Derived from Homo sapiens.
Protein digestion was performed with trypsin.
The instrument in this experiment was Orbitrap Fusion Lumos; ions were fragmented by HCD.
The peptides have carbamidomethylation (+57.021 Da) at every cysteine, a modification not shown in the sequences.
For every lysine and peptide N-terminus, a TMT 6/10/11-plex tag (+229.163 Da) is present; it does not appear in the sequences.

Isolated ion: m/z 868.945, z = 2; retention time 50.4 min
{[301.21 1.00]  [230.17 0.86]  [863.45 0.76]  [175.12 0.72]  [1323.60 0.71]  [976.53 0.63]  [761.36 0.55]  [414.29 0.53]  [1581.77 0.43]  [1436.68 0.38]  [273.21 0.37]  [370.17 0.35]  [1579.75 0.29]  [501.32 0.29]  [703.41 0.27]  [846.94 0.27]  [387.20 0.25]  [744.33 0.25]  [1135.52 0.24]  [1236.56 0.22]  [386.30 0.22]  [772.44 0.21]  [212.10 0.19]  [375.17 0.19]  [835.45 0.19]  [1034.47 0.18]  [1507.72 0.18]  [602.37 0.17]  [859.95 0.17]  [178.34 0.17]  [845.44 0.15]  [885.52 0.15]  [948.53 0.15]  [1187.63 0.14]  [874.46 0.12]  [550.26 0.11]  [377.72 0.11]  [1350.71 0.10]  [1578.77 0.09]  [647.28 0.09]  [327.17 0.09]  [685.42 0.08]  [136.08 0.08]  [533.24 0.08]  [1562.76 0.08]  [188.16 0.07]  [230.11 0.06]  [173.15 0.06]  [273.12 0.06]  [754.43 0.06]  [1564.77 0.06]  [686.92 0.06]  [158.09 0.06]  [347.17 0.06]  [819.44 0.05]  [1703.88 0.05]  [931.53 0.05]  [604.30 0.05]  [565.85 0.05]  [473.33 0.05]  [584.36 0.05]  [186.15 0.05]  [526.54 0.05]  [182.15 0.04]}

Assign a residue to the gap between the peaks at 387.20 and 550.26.
For a gap of 163.06, the match is tyrosine (Y), with residue mass 163.06.

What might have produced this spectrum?
AISTTCIPNYPDR [0.99]

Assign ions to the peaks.
175.12 -> y1+ +R; 387.20 -> y3+ +PD; 550.26 -> y4+ +Y; 761.36 -> y6+ +PN; 1034.47 -> y8+ +CI; 1135.52 -> y9+ +T; 1236.56 -> y10+ +T; 1323.60 -> y11+ +S; 1436.68 -> y12+ +I; 301.21 -> b1+ +A; 414.29 -> b2+ +I; 501.32 -> b3+ +S; 602.37 -> b4+ +T; 703.41 -> b5+ +T; 863.45 -> b6+ +C; 976.53 -> b7+ +I; 1187.63 -> b9+ +PN; 1562.76 -> b12+ +YPD; 158.09 -> y1-NH3+; 273.12 -> y2-NH3+; 370.17 -> y3-NH3+; 533.24 -> y4-NH3+; 647.28 -> y5-NH3+; 744.33 -> y6-NH3+; 584.36 -> b4-H2O+; 845.44 -> b6-H2O+; 273.21 -> a1+; 386.30 -> a2+; 473.33 -> a3+; 835.45 -> a6+; 859.95 -> parent-H2O++; 212.10 -> internal-PN; 375.17 -> internal-TCI; 136.08 -> imm Y; 230.17 -> tag ion

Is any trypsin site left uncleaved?
Zero missed sites.